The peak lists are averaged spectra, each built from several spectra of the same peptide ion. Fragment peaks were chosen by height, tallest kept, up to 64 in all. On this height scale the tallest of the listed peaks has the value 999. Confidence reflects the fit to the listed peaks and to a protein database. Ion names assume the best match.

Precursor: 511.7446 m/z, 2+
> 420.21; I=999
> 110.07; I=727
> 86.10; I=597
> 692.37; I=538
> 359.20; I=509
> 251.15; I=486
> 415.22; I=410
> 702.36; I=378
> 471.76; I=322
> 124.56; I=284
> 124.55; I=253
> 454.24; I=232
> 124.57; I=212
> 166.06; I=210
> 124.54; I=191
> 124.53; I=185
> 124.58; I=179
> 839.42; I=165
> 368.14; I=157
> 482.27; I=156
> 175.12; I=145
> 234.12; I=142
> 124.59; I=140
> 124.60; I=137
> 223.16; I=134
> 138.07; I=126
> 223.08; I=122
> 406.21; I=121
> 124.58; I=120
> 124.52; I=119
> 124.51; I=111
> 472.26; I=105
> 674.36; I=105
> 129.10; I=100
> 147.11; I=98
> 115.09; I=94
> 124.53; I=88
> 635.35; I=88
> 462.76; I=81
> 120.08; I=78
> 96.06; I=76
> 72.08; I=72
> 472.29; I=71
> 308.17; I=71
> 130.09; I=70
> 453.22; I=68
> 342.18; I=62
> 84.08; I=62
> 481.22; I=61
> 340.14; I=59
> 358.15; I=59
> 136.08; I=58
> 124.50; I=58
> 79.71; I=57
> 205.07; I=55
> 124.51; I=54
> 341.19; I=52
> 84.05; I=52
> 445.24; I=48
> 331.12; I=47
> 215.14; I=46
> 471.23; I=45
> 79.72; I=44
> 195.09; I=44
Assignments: 175.12: y1; 359.20: y3; 472.29: y4; 635.35: y5; 692.37: y6; 331.12: b2; 341.19: y3-H2O; 342.18: y3-NH3; 674.36: y6-H2O; 462.76: parent-H3PO4++; 86.10: imm(L/I); 110.07: imm(H); 136.08: imm(Y)
Candidate: LH[+79.9663]GYLPSR (99%)
Elemental formula: C43H68N13O14P; Calculated mass: 1021.4746 Da; Bonds covered: 5 of 7; Taxon: Escherichia coli

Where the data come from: The sample derives from Escherichia coli. Fragmentation = HCD.